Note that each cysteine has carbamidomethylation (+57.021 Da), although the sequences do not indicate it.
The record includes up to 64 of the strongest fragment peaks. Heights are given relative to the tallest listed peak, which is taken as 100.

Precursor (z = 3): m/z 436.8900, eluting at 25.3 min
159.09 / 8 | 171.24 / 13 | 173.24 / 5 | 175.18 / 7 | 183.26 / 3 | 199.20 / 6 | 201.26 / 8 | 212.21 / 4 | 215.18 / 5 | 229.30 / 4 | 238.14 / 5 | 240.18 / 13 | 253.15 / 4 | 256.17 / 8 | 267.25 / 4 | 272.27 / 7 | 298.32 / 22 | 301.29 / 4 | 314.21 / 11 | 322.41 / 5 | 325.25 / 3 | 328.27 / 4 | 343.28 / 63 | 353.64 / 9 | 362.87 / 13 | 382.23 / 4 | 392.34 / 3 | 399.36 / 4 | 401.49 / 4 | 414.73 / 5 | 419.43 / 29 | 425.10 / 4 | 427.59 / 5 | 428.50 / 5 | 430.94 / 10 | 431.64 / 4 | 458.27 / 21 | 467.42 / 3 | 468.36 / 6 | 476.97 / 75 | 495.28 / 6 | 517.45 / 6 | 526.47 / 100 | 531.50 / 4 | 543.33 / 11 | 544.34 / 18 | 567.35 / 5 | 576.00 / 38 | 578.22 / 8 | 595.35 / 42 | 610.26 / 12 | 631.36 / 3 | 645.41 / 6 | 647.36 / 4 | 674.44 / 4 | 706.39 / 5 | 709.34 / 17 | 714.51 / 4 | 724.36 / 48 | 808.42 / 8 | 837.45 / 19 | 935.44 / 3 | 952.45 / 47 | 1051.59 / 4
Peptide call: GTVVDIEHDPAR
Confidence in the match: 0.99
Alternative assignments: none
Mods: none; Molecular formula: C55H89N17O20; Monoisotopic mass: 1307.6470 Da; Explained intensity: 70%; Cleavages seen: 9 of 11; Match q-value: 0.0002; Neutral mass: 1307.648 Da; Stretches of unproven order: G1-T2, P10-A11
Fragment assignments: 159.09 (b2) | 175.18 (y1) | 240.18 (b3-H2O) | 298.32 (y5 2+) | 325.25 (y3-H2O) | 343.28 (y3) | 353.64 (y6-H2O 2+) | 362.87 (y6 2+) | 419.43 (y7 2+) | 430.94 (p-H2O 3+) | 458.27 (y4) | 476.97 (y8 2+) | 526.47 (y9 2+) | 576.00 (y10 2+) | 578.22 (y5-NH3) | 595.35 (y5) | 706.39 (y6-H2O) | 714.51 (b7) | 724.36 (y6) | 837.45 (y7) | 935.44 (y8-NH3) | 952.45 (y8) | 1051.59 (y9)

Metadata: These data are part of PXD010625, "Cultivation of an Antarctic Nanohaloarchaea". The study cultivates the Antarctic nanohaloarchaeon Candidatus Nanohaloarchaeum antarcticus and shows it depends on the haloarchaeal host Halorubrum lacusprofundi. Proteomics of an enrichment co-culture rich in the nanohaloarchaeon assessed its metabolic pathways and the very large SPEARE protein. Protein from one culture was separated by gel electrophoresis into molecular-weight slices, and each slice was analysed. Recorded for this sample: run type: fraction series; organism: Candidatus Nanohaloarchaeum antarcticus with Halorubrum lacusprofundi (enrichment co-culture); material: cells (whole cell protein extract); extract: SDS-PAGE gel slice, in-gel trypsin digest; fraction: gel slice below 52 kDa. Peptides were generated by digestion with trypsin. Instrument | Orbitrap Fusion Lumos. Expect fragment mass errors of up to 0.5 m/z.